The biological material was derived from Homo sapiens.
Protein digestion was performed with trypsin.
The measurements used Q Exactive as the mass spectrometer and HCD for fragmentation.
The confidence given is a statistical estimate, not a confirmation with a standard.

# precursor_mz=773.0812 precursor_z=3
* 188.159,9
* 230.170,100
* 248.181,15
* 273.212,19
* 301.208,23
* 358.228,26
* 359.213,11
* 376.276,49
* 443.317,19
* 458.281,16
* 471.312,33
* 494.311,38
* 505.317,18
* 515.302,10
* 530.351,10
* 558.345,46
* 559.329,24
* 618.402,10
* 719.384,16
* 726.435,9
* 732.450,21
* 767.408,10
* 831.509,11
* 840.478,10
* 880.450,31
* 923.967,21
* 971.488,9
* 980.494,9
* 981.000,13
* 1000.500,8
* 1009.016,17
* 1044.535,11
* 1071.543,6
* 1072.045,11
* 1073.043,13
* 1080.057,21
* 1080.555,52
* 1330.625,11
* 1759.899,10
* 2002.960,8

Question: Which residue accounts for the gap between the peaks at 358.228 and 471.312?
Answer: Taking the difference yields 113.084, in agreement with leucine or isoleucine (L/I), residue mass 113.084.

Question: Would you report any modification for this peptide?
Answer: Yes, specifically a TMT 6/10/11-plex tag on the N-terminus, carbamidomethylation on C8 and a TMT 6/10/11-plex tag on K17.

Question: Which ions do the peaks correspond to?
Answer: 376.276 is y(1) +K[+229.1629], 505.317 is y(2) +E, 618.402 is y(3) +L, 732.450 is y(4) +N, 831.509 is y(5) +V, 494.311 is y(6)(2+) +R, 1759.899 is y(13), 880.450 is y(13)(2+), 923.967 is y(14)(2+) +S, 1009.016 is y(16)(2+) +GL, 301.208 is b(1) +[+229.1629]-A, 358.228 is b(2) +G, 471.312 is b(3) +L, 558.345 is b(4) +S, 726.435 is b(6) +PA, 840.478 is b(7) +N, 1000.500 is b(8) +C[+57.0215], 1330.625 is b(11) +QSD, 971.488 is b(16)(2+), 273.212 is a(1), 443.317 is a(3), 530.351 is a(4), 767.408 is precursor-NH3(3+), 230.170 is cleaved tag

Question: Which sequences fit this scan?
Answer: [+229.1629]-AGLSPANC[+57.0215]QSDRVNLEK[+229.1629] (prob. 0.99)

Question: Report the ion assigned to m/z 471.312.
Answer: The ion observed at m/z 471.312 is b(3). It represents the first 3 residues (AGL), charge 1+.

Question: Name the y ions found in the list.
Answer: y1, y2, y3, y4, y5, y6, y13, y14 and y16.